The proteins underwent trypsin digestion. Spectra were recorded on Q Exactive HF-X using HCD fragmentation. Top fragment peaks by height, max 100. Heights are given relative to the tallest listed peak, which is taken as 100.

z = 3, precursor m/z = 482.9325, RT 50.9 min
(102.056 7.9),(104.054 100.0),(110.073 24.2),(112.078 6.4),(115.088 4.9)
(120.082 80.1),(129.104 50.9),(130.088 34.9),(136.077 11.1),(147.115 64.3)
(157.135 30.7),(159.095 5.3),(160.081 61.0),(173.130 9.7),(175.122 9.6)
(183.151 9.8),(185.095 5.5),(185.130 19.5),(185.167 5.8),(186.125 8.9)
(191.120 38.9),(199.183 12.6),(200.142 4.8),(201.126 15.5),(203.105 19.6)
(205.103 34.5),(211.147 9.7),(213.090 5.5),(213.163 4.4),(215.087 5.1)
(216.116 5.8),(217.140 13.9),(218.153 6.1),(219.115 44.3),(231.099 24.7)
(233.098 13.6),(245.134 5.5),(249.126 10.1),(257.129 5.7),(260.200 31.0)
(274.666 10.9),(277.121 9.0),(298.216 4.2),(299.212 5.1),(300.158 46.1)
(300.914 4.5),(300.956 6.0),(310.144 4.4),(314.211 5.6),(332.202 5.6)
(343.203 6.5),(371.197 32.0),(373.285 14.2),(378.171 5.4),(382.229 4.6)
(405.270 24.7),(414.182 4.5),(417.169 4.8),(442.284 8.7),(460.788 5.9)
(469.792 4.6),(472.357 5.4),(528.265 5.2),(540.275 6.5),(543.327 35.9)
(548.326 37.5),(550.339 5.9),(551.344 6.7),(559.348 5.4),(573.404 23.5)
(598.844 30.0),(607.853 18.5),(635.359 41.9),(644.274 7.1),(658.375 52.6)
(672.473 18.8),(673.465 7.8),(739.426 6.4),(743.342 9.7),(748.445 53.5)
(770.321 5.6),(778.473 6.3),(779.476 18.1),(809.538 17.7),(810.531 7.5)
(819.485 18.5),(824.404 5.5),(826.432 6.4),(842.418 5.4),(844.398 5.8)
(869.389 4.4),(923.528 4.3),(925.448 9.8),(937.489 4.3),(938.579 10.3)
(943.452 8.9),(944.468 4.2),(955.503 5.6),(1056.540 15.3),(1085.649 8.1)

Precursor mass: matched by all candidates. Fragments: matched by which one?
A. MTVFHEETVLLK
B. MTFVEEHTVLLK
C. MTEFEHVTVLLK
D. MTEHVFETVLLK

C: MTEFEHVTVLLK. Match counts for b and y ions: 8 for A, 8 for B, 15 for C and 10 for D.

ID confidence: 99%
Ions assigned:
147.115,y1 +K
260.200,y2 +L
373.285,y3 +L
472.357,y4 +V
573.404,y5 +T
672.473,y6 +V
809.538,y7 +H
405.270,y7^2
938.579,y8 +E
469.792,y8^2
1085.649,y9 +F
543.327,y9^2
607.853,y10^2 +E
658.375,y11^2 +T
233.098,b2 +MT
129.104,y1-H2O
130.088,y1-NH3
460.788,y8-H2O^2
598.844,y10-H2O^2
215.087,b2-H2O
205.103,a2
173.130,VT-CO internal
185.167,VL-CO internal
201.126,VT internal
203.105,TE-CO internal
213.090,TE-H2O internal
213.163,VL internal
231.099,TE internal
249.126,EF-CO internal
277.121,EF internal
314.211,TVL internal
378.171,TEF internal
414.182,FEH internal
102.056,imm E
104.054,imm M
110.073,imm H
120.082,imm F
Likely interfering peptide: FALSPLYR [z=2] - y1 175.122, b2 219.115, b3 332.202, y4 548.326, y5 635.359, y6 748.445, y7 819.485